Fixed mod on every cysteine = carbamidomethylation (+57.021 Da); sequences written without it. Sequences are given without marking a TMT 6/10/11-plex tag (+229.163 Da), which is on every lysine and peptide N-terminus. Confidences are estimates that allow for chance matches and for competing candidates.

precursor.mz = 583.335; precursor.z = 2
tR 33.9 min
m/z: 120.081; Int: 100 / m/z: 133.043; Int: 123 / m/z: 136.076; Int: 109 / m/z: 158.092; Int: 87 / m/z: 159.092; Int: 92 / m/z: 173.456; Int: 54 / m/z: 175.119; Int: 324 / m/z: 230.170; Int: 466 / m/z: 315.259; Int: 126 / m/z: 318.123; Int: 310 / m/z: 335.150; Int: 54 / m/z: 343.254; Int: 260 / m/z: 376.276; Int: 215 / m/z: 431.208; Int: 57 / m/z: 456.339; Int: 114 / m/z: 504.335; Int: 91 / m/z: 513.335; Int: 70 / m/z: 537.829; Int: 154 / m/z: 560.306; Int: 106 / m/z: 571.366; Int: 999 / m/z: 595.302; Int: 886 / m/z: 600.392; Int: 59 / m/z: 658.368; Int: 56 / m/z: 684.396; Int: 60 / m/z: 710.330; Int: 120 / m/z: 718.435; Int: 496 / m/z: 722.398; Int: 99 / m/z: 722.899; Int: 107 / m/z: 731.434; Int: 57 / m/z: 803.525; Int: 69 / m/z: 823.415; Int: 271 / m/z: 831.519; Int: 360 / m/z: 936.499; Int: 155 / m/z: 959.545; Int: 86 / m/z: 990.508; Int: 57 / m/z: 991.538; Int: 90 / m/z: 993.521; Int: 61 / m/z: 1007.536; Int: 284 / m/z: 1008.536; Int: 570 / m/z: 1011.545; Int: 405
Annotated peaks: 120.081: imm F, 133.043: imm C(cam), 158.092: y1-NH3+, 175.119: y1+, 230.170: intact tag, 315.259: a1+, 318.123: y2-NH3+, 335.150: y2+, 343.254: b1+, 431.208: y3-NH3+, 456.339: b2+, 571.366: b3+, 595.302: y4+, 710.330: y5+, 718.435: b4+, 803.525: a5+, 823.415: y6+, 831.519: b5+
Assignment: LLDFLCR 95%
PTMs: only the fixed ones; Backbone bonds with an ion: 6 of 6; Measured neutral mass: 1164.655 Da

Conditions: Sampled organism(s): Homo sapiens. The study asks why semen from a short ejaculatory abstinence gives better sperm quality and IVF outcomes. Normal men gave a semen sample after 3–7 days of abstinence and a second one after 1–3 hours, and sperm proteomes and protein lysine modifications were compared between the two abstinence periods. Conditions of this sample: material: sperm from semen; clinical group: normal. Cleavage enzyme: trypsin. Instrument: Orbitrap Fusion, HCD.